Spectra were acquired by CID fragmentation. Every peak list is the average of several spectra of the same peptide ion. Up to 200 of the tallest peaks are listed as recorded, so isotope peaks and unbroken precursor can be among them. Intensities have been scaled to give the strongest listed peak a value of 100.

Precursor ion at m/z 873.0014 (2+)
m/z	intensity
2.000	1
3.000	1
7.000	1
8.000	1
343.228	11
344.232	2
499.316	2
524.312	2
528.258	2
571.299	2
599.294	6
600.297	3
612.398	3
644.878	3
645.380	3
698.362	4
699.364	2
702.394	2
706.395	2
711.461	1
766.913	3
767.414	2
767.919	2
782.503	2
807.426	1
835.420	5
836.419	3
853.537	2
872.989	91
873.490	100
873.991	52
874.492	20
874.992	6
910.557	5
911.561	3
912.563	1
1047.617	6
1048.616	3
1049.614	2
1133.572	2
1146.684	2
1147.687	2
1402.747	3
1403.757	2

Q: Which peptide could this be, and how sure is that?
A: VLEDAAVHGAAVLGVPVK, 99%

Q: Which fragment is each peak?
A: y3 at 343.228 | y3 iso1 at 344.232 | y5 at 499.316 | y11++ at 524.312 | b5 at 528.258 | a6 at 571.299 | b6 at 599.294 | b6 iso1 at 600.297 | y6 at 612.398 | y14++ at 644.878 | y14++ iso1 at 645.380 | b7 at 698.362 | b7 iso1 at 699.364 | y15++ at 702.394 | y7 at 711.461 | y16++ at 766.913 | y16++ iso1 at 767.414 | y16++ iso2 at 767.919 | y8 at 782.503 | a8 at 807.426 | b8 at 835.420 | b8 iso1 at 836.419 | y9 at 853.537 | precursor++ at 872.989 | precursor++ iso1 at 873.490 | precursor++ iso2 at 873.991 | precursor++ iso3 at 874.492 | y10 at 910.557 | y10 iso1 at 911.561 | y10 iso2 at 912.563 | y11 at 1047.617 | y11 iso1 at 1048.616 | y11 iso2 at 1049.614 | b12 at 1133.572 | y12 at 1146.684 | y12 iso1 at 1147.687 | b15 at 1402.747 | b15 iso1 at 1403.757